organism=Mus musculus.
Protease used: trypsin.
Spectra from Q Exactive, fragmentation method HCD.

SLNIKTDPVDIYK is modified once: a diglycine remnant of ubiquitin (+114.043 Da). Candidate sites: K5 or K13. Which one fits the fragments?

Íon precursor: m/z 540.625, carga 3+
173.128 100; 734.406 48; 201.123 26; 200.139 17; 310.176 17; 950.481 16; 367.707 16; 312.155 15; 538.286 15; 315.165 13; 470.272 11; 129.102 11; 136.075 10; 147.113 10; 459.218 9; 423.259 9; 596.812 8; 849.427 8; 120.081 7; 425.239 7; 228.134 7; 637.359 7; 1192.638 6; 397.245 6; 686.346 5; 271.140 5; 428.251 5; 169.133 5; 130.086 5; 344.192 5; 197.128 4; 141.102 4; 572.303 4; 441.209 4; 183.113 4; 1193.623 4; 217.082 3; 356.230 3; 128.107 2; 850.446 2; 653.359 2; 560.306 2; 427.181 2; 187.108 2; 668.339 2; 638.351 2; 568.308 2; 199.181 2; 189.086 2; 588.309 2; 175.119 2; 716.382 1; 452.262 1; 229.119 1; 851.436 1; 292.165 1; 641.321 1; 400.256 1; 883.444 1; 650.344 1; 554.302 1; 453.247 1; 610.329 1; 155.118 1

K5 accounts for y2 at 310.176, y6 at 734.406 and y8 at 950.481, which K13 cannot do. Modification site K5, peptide SLNIK[GG]TDPVDIYK.

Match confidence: secure, 99%
Marked peaks:
m/z 147.113: y1
m/z 310.176: y2
m/z 423.259: y3
m/z 538.286: y4
m/z 637.359: y5
m/z 734.406: y6
m/z 367.707: y6^2+
m/z 849.427: y7
m/z 950.481: y8
m/z 596.812: y9^2+
m/z 653.359: y10^2+
m/z 201.123: b2
m/z 315.165: b3
m/z 428.251: b4
m/z 129.102: y1-H2O
m/z 130.086: y1-NH3
m/z 292.165: y2-H2O
m/z 183.113: b2-H2O
m/z 173.128: a2
m/z 400.256: a4
m/z 169.133: internal-PV-CO
m/z 189.086: internal-TD-CO
m/z 197.128: internal-PV
m/z 200.139: internal-LN-CO
m/z 217.082: internal-TD
m/z 228.134: internal-LN
m/z 229.119: internal-DI
m/z 312.155: internal-DPV
m/z 344.192: internal-K[GG]T
m/z 356.230: internal-IK[GG]
m/z 425.239: internal-PVDI
m/z 427.181: internal-DPVD
m/z 441.209: internal-K[GG]TD-H2O
m/z 459.218: internal-K[GG]TD
m/z 470.272: internal-NIK[GG]
m/z 572.303: internal-IK[GG]TD
m/z 136.075: immonium Y